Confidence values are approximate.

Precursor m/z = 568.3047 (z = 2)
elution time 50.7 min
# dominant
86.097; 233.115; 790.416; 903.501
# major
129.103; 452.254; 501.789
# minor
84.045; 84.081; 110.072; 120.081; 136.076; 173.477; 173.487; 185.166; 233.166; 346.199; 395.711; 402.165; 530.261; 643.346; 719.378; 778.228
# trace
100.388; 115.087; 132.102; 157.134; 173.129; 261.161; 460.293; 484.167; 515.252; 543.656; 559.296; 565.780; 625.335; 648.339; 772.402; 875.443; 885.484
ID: FLKSGDAAIVD (prob. 0.99)
Chemical formula: C51H82N12O17; Mass error: +2.4 ppm; Explained intensity: 73%; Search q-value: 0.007; Stretches of unproven order: F1-L2, K3-D6
Peak labels: immonium K-NH3 (84.081), immonium L/I (86.097), immonium F (120.081), y2+ (233.115), a2+ (233.166), b2+ (261.161), y3+ (346.199), b8++ (395.711), b9++ (452.254), b10++ (501.789), p-H2O++ (559.296), b6+ (648.339), b7+ (719.378), b8-H2O+ (772.402), b8+ (790.416), b9-H2O+ (885.484), b9+ (903.501)

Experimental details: Sampled organism(s): Homo sapiens. Experimental condition: run type: fraction series; strain: SK-N-MC expressing HLA-A*02:01; material: cells; health: Ewing sarcoma; treatment: interferon gamma; dose: 100 IU/mL; time: 24 h; extract: HLA class I peptides (bb7.2 immunoprecipitation); fraction: 5. Was there a digestion step? No, the peptides were measured without protease treatment. MS/MS on Orbitrap Fusion, fragmentation by HCD.